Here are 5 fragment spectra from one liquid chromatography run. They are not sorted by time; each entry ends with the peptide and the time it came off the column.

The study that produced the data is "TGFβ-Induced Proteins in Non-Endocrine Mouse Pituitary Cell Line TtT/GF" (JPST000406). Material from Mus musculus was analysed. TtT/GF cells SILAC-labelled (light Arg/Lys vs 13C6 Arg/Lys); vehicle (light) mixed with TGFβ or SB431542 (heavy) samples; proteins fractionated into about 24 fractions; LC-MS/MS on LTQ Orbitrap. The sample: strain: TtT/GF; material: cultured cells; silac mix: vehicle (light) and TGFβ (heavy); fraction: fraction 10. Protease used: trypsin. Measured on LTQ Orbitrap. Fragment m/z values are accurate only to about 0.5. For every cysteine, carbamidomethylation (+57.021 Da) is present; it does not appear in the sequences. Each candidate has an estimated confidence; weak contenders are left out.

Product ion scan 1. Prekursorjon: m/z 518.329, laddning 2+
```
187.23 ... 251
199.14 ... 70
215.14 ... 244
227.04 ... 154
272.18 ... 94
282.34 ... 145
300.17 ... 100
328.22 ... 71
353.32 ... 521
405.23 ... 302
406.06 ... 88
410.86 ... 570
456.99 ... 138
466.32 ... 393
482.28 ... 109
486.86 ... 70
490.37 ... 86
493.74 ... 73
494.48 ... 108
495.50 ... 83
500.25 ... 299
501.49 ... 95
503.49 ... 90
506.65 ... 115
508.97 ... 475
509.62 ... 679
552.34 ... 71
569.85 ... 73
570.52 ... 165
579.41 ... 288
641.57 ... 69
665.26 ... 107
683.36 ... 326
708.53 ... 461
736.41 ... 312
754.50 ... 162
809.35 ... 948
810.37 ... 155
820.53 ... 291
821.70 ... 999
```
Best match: TLIEILATR[+6.0201] - very high
Interpreted peaks: 821.70 y7; 509.62 precursor-H2O^2; 353.32 y3; 708.53 y6; 466.32 y4; 683.36 b6; 736.41 b7-H2O; 579.41 y5; 187.23 a2; 215.14 b2; 570.52 b5; 754.50 b7; 282.34 y2; 300.17 a3; 328.22 b3; 552.34 b5-H2O
RT (min): 68.3

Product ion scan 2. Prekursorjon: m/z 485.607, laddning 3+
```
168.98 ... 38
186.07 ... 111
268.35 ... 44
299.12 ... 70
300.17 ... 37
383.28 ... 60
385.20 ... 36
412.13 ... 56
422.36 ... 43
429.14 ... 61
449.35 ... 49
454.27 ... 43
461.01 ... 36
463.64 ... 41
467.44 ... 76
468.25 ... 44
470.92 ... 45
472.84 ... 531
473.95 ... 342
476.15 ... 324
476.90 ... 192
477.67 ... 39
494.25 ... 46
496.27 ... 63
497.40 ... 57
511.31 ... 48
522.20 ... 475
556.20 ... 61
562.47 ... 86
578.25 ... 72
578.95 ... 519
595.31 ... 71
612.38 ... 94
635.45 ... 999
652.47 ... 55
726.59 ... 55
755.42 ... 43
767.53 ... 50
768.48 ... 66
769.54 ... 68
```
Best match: GQLLVSEEPLHAR[+6.0201] - very high
Interpreted peaks: 635.45 y11^2; 472.84 y8^2; 578.95 y10^2; 522.20 y9^2; 186.07 b2; 299.12 b3; 412.13 b4; 511.31 b5; 494.25 b5-NH3; 168.98 b2-NH3
RT (min): 38.9

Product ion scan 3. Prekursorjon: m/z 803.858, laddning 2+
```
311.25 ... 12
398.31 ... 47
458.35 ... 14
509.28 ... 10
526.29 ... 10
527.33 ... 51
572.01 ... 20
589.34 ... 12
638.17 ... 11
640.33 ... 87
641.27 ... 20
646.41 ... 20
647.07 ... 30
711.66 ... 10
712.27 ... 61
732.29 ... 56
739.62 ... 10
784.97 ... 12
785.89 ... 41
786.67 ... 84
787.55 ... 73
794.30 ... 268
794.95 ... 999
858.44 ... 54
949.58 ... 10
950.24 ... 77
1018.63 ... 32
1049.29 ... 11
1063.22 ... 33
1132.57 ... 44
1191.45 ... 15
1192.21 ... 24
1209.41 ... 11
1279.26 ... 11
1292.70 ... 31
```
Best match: QWCNCAFLESSAK[+6.0201] - very high
Interpreted peaks: 794.95 precursor-H2O^2; 640.33 y6; 950.24 b7-NH3; 732.29 b5-NH3; 858.44 y8; 527.33 y5; 398.31 y4; 1132.57 y10; 1018.63 y9; 1292.70 y11; 647.07 y11^2; 641.27 y6 isotope; 311.25 y3
RT (min): 51.5

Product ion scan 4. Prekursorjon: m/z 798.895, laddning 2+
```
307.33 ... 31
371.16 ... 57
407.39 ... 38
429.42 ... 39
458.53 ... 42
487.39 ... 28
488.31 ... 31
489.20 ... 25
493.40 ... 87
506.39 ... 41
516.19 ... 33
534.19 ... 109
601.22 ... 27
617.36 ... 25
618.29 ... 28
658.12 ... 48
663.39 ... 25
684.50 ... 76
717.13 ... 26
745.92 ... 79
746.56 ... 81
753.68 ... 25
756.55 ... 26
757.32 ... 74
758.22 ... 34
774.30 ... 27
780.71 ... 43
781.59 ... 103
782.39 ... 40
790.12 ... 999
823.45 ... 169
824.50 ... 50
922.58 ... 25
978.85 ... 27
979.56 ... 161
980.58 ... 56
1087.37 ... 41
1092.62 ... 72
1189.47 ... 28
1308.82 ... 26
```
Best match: QCSELGVCAVSVGPK[+6.0201] - very high
Interpreted peaks: 790.12 precursor-H2O^2; 823.45 y8; 979.56 y10; 493.40 y5; 757.32 b7-NH3; 1092.62 y11; 980.58 y10 isotope; 824.50 y8 isotope; 658.12 b6-NH3; 1087.37 b10-NH3; 758.22 b7-NH3 isotope; 488.31 b4-NH3; 307.33 y3; 618.29 b5; 774.30 b7; 601.22 b5-NH3; 1308.82 y13; 922.58 y9; 663.39 y7
RT (min): 45.2

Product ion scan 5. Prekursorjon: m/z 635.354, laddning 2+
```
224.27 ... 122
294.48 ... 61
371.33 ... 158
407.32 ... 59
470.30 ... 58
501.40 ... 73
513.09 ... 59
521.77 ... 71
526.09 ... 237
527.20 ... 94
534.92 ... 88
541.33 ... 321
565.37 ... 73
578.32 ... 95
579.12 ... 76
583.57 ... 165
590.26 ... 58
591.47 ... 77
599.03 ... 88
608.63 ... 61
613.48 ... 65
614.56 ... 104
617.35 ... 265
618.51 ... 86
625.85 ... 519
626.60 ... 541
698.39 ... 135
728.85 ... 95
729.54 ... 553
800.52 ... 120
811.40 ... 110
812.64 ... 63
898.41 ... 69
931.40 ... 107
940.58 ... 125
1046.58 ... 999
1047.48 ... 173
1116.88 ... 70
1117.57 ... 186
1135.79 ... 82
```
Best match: R[+6.0201]QPILDAMDAK[+6.0201] - very high
Interpreted peaks: 1046.58 b9; 729.54 b6; 626.60 precursor-H2O^2; 541.33 y5; 1117.57 b10; 1047.48 b9 isotope; 371.33 b3-NH3; 224.27 y2; 800.52 b7; 931.40 b8; 614.56 b5; 501.40 b4; 470.30 y4
RT (min): 34.5